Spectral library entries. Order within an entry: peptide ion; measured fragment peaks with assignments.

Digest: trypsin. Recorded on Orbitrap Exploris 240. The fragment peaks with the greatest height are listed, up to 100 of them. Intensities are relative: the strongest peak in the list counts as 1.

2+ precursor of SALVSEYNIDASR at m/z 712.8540
m_z = 157.134; h = 0.02
m_z = 159.076; h = 0.16; label = b2
m_z = 159.113; h = 0.03; label = int VS-CO
m_z = 171.077; h = 0.02
m_z = 175.119; h = 0.06; label = y1
m_z = 185.164; h = 0.12; label = int LV-CO
m_z = 187.107; h = 0.02; label = int VS
m_z = 189.086; h = 0.02; label = int SE-CO
m_z = 200.006; h = 0.02
m_z = 203.085; h = 0.14
m_z = 203.122; h = 0.02
m_z = 213.160; h = 0.03; label = int LV
m_z = 217.082; h = 0.02; label = int SE
m_z = 227.139; h = 0.12
m_z = 227.819; h = 0.18
m_z = 228.133; h = 0.02; label = int NI
m_z = 242.114; h = 0.04
m_z = 260.123; h = 0.02
m_z = 272.160; h = 0.46; label = b3
m_z = 287.927; h = 0.02
m_z = 298.140; h = 0.03
m_z = 333.188; h = 0.17; label = y3
m_z = 343.234; h = 0.04; label = a4
m_z = 357.141; h = 0.02
m_z = 357.225; h = 0.02
m_z = 360.888; h = 0.02
m_z = 371.229; h = 0.05; label = b4
m_z = 448.216; h = 0.07; label = y4
m_z = 470.225; h = 0.03
m_z = 487.673; h = 0.02
m_z = 490.261; h = 0.02
m_z = 494.189; h = 0.02; label = int SEYN
m_z = 528.686; h = 0.02
m_z = 561.302; h = 0.03; label = y5
m_z = 675.341; h = 0.16; label = y6
m_z = 790.401; h = 0.02
m_z = 791.410; h = 0.03
m_z = 838.408; h = 0.27; label = y7
m_z = 853.349; h = 0.02
m_z = 883.965; h = 0.02
m_z = 921.450; h = 0.02
m_z = 922.454; h = 0.07
m_z = 949.438; h = 0.04; label = y8-H2O
m_z = 967.446; h = 0.18; label = y8
m_z = 1036.469; h = 0.04; label = y9-H2O
m_z = 1037.457; h = 0.02; label = y9-NH3
m_z = 1050.489; h = 0.03
m_z = 1051.496; h = 0.05
m_z = 1054.479; h = 1.00; label = y9
m_z = 1153.547; h = 0.27; label = y10
m_z = 1164.581; h = 0.02
m_z = 1266.643; h = 0.03; label = y11
Confidence in the match: very strong, 99%

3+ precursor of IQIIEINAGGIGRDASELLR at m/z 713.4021
m_z = 157.134; h = 0.02
m_z = 159.091; h = 0.02
m_z = 169.134; h = 0.02
m_z = 171.113; h = 0.04; label = int GI
m_z = 175.119; h = 0.09; label = y1
m_z = 183.150; h = 0.02
m_z = 185.165; h = 0.02
m_z = 197.128; h = 0.02
m_z = 199.180; h = 0.05; label = int II-CO
m_z = 201.123; h = 0.03
m_z = 203.085; h = 0.13
m_z = 206.658; h = 0.01
m_z = 208.097; h = 0.04
m_z = 211.145; h = 0.03
m_z = 213.160; h = 0.02
m_z = 214.155; h = 0.07; label = a2
m_z = 215.139; h = 0.04; label = int IE-CO
m_z = 225.123; h = 0.12; label = b2-NH3
m_z = 226.155; h = 0.04
m_z = 227.175; h = 0.04; label = int II
m_z = 227.816; h = 0.14
m_z = 227.831; h = 0.03
m_z = 228.135; h = 0.02; label = int IN
m_z = 230.149; h = 0.02
m_z = 242.150; h = 0.63; label = b2
m_z = 243.135; h = 0.03; label = int IE
m_z = 244.165; h = 0.02
m_z = 272.160; h = 0.02
m_z = 299.170; h = 0.02; label = int INA
m_z = 300.156; h = 0.03
m_z = 310.211; h = 0.02
m_z = 338.207; h = 0.02; label = b3-NH3
m_z = 355.234; h = 0.12; label = b3
m_z = 356.216; h = 0.03; label = int IIE
m_z = 357.178; h = 0.02; label = int EIN
m_z = 371.194; h = 0.02
m_z = 371.231; h = 0.02
m_z = 401.287; h = 0.04; label = y3
m_z = 508.777; h = 0.02; label = y9++
m_z = 585.815; h = 0.02
m_z = 597.362; h = 0.02; label = b5
m_z = 622.342; h = 0.06; label = y12++
m_z = 624.421; h = 0.05
m_z = 657.862; h = 0.06; label = y13++
m_z = 664.377; h = 0.02
m_z = 669.707; h = 0.04
m_z = 670.040; h = 0.09
m_z = 688.398; h = 0.08; label = y6
m_z = 698.390; h = 0.05
m_z = 702.430; h = 0.03
m_z = 753.464; h = 0.06
m_z = 771.423; h = 0.31; label = y15++
m_z = 803.425; h = 0.02; label = y7
m_z = 812.462; h = 0.05
m_z = 826.937; h = 0.04; label = y16-H2O++
m_z = 835.945; h = 0.52; label = y16++
m_z = 836.547; h = 0.02
m_z = 881.526; h = 0.03
m_z = 883.481; h = 0.02; label = y17-H2O++
m_z = 883.977; h = 0.03; label = y17-NH3++
m_z = 892.486; h = 0.80; label = y17++
m_z = 926.514; h = 0.02
m_z = 940.525; h = 0.05
m_z = 949.028; h = 1.00; label = y18++
m_z = 999.525; h = 0.04; label = y9-NH3
m_z = 1004.546; h = 0.08; label = y19-NH3++
m_z = 1005.049; h = 0.13; label = y19-NH3++ 13C
m_z = 1013.061; h = 0.06; label = y19++
m_z = 1054.477; h = 0.03
m_z = 1055.487; h = 0.05
m_z = 1067.601; h = 0.02
m_z = 1154.555; h = 0.02
m_z = 1170.628; h = 0.09
m_z = 1182.629; h = 0.02
m_z = 1192.120; h = 0.02
m_z = 1226.645; h = 0.03; label = y12-NH3
m_z = 1395.783; h = 0.03
m_z = 1396.779; h = 0.03
m_z = 1411.725; h = 0.03; label = y14-NH3
m_z = 1622.566; h = 0.03
m_z = 1914.232; h = 0.02
Confidence in the match: very strong, 99%